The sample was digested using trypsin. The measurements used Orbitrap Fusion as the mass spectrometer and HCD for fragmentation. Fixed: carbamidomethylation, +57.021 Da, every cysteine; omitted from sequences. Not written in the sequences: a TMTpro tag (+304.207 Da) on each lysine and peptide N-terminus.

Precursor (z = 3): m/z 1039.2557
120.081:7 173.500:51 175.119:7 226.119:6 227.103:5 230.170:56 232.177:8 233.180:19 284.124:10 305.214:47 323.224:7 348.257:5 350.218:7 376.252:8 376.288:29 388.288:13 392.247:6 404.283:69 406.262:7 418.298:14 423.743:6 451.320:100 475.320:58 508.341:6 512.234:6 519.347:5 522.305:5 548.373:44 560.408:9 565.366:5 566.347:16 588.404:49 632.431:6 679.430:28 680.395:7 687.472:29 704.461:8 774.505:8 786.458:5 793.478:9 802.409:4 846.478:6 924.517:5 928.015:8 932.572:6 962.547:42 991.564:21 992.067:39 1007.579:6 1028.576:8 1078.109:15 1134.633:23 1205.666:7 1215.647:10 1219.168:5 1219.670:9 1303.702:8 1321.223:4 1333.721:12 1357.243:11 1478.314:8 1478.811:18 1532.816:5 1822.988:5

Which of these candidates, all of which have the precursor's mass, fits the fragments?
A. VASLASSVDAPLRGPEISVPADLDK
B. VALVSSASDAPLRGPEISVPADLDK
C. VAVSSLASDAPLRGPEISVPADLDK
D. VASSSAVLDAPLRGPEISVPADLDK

Option B.

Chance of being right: 99%
Peak identities: internal PE (227.103), internal DAP (284.124), cleaved tag (305.214), a1 (376.288), b1 (404.283), y1 (451.320), b2 (475.320), internal PADLD (512.234), y7-H2O++ (522.305), a3 (560.408), y2 (566.347), b3 (588.404), y3 (679.430), b4 (687.472), b5 (774.505), b13++ (786.458), b16++ (928.015), b7 (932.572), y6 (962.547), y16++ (991.564), y16++ isotope (992.067), b9 (1134.633), b10 (1205.666), b22++ (1219.168), b22++ isotope (1219.670), y23++ (1321.223)